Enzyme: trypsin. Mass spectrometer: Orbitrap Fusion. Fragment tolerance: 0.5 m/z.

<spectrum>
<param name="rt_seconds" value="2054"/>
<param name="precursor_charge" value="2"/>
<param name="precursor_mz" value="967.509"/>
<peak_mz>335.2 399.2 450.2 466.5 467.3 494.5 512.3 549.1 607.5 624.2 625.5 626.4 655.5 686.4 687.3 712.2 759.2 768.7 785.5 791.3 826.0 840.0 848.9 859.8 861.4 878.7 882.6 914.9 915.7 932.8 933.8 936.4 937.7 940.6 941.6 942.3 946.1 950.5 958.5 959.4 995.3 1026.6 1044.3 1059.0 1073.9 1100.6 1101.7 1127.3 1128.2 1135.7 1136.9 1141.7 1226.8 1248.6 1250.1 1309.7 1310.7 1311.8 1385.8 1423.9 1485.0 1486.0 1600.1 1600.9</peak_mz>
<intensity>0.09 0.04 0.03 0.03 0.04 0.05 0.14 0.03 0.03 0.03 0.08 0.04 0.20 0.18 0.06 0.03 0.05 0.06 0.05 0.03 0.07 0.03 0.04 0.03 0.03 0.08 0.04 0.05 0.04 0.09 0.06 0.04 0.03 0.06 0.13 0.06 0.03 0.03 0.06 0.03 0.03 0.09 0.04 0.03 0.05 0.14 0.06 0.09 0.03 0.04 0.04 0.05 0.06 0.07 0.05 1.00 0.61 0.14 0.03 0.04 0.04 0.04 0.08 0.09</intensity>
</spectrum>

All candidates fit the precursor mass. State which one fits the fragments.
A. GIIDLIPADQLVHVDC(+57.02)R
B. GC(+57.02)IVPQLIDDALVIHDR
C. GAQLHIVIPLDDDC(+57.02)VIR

Choose A, GIIDLIPADQLVHVDC(+57.02)R. b and y ions matched in the spectrum: 20 for A, 2 for B and 0 for C.

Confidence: very strong
Annotation:
335.2: y(2)
399.2: b(4)
450.2: y(3)
512.3: b(5)
607.5: b(6)-H2O
625.5: b(6)
626.4: b(6) iso1
655.5: y(11)++
686.4: y(5)
687.3: y(5) iso1
785.5: y(6)
826.0: y(14)++
882.6: y(15)++
958.5: precursor-H2O++
1026.6: y(8)
1141.7: y(9)
1309.7: y(11)
1310.7: y(11) iso1
1385.8: b(13)
1485.0: b(14)
1486.0: b(14) iso1
1600.1: b(15)